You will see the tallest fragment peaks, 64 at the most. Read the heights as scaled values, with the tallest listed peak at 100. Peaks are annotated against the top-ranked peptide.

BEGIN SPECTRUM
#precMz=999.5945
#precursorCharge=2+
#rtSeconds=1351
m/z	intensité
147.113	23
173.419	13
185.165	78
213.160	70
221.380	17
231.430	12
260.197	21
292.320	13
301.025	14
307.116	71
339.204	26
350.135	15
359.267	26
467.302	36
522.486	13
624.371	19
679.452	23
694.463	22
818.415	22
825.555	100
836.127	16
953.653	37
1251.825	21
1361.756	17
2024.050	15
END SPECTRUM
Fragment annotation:
- 825.555: y8
- 185.165: a2
- 213.160: b2
- 953.653: y9
- 467.302: PAGLK internal
- 359.267: y3
- 339.204: PAGL internal
- 147.113: y1
- 818.415: b8
- 260.197: y2
- 1251.825: y12
- 350.135: FDS internal
Candidate sequences:
1) VLFDSGQAQVKPAGLKVLK: 0.90
Modifications: none; Chemical formula: C92H156N24O25; Bonds covered: 8 of 18; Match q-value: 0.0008; Precursor neutral mass: 1997.174 Da

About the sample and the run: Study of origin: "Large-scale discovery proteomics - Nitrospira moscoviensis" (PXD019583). The sample under study is from Nitrospira moscoviensis. Experimental condition: strain: M-1; genome: NZ_CP011801.1; material: cells; medium: NOB mineral salts medium with nitrite; setting: membrane bioreactor, steady state; extract: membrane protein fraction (DDM solubilised). The protein sample was treated with trypsin for digestion. Acquisition was done on Q Exactive.